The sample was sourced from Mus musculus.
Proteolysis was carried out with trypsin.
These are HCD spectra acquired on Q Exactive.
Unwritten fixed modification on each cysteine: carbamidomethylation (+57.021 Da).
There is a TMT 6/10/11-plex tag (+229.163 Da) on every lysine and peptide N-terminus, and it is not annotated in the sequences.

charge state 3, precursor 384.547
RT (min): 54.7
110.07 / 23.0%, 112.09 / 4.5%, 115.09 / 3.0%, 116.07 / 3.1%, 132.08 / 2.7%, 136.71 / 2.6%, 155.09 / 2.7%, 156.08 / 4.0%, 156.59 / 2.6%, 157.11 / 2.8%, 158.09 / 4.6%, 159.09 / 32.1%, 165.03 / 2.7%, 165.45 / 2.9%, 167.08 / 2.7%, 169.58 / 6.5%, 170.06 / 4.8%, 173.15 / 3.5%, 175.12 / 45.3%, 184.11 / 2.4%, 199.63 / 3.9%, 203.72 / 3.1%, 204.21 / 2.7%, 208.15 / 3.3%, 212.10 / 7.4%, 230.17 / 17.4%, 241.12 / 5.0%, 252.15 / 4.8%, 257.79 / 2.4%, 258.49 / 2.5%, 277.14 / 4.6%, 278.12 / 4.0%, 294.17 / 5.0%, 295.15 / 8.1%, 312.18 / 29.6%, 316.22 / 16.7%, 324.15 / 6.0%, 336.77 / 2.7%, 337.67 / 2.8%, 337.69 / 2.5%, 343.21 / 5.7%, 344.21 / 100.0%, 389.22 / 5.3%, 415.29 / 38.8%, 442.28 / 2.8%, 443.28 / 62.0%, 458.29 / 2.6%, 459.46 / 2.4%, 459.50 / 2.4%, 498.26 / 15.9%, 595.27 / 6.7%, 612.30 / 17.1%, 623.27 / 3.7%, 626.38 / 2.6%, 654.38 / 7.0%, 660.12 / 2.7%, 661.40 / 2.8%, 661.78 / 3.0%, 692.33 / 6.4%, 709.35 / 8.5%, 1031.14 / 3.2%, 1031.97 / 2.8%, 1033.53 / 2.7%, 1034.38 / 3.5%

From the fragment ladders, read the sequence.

Precursor m/z 384.547, charge 3+, neutral mass 1150.619 Da.

y fragments, read from the C-terminus, starting with one water and one proton (19.018):
y1 175.12: +156.10 = R
y2 312.18: +137.06 = H
y3 498.26: +186.08 = W
y4 612.30: +114.04 = N
y5 709.35: +97.05 = P
Subtract the last y ion from the whole peptide (MH+): 442.28 = a gap, perhaps G + R, or N + V, after taking off the terminal +229.16

b-ion ladder, read starting at the N-terminus, from a single proton (1.007):
b1 344.21: +343.20 = N with the terminal +229.16
b2 443.28: +99.07 = V
b4 654.38: +211.10 = a gap, perhaps N + P
From the last b ion up to MH+ less water: 479.24 = a gap, left open

Spectrum assigned to NVPNWHR (calc. 1150.620 Da).

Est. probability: 0.99
Peak identities:
Imm-H	110.07
Imm-R-NH3	112.09
y2(2+)	156.59
y1-H2O	157.11
y1-NH3	158.09
Imm-W	159.09
y1	175.12
internal-PN-CO	184.11
internal-PN	212.10
tag ion	230.17
y3-NH3(2+)	241.12
y2-H2O	294.17
y2-NH3	295.15
y2	312.18
a1	316.22
internal-WH	324.15
b1	344.21
a2	415.29
b2	443.28
y3	498.26
y4-NH3	595.27
y4	612.30
a4	626.38
b4	654.38
y5-NH3	692.33
y5	709.35